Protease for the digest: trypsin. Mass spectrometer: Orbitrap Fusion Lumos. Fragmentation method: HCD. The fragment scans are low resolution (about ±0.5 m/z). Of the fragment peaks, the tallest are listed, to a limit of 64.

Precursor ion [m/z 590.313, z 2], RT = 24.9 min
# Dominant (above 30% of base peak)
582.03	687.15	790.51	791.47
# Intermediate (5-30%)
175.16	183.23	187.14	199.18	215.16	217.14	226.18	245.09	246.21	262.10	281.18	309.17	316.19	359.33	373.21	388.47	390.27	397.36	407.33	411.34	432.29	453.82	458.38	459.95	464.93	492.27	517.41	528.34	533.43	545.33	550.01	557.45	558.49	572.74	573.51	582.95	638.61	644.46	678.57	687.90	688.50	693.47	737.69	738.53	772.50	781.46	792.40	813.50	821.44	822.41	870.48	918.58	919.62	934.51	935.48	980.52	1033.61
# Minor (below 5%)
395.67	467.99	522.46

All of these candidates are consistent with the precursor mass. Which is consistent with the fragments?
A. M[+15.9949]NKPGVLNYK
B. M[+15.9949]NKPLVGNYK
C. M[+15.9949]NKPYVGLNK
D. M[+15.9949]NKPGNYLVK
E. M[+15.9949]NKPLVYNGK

It's D: M[+15.9949]NKPGNYLVK. Matched b and y ions: 10 for A, 10 for B, 10 for C, 16 for D and 9 for E.

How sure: 99%
Matched peaks: y2 246.21, y3 359.33, y4 522.46, y6 693.47, y7 790.51, y8 918.58, y8^2 459.95, b2 262.10, b3 390.27, b7 821.44, b7^2 411.34, b8 934.51, b9 1033.61, y7-H2O 772.50, b2-NH3 245.09, b3-NH3 373.21, y7 M+1 791.47, b7 M+1 822.41, y8 M+1 919.62, b8 M+1 935.48